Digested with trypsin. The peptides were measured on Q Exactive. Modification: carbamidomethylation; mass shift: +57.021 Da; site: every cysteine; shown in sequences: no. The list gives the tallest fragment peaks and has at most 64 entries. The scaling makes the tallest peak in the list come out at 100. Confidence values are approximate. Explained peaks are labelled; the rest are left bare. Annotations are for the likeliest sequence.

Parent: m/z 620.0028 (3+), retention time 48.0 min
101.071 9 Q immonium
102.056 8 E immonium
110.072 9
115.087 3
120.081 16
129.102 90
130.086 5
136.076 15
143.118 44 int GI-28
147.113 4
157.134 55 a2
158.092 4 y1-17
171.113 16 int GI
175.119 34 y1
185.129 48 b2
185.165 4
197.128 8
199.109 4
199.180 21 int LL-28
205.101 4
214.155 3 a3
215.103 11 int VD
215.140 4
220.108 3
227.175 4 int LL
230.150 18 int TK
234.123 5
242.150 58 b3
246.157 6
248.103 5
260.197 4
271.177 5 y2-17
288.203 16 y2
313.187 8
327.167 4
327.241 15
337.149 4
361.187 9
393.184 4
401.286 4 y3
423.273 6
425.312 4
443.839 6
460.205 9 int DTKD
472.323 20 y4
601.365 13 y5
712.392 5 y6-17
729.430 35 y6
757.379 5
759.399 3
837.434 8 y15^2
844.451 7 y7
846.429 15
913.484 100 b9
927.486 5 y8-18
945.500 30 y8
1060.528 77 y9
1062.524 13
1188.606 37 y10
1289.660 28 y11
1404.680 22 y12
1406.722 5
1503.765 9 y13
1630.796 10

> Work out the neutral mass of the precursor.
1856.987 Da; that is (m/z − 1.00728) times 3.

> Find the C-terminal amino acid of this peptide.
That is arginine (R).

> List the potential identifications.
LAGIVDTKDTDQEALLR [firm]

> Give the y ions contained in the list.
y1, y2, y3, y4, y5, y6, y7, y8, y9, y10, y11, y12, y13 and y15.

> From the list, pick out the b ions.
b2, b3 and b9.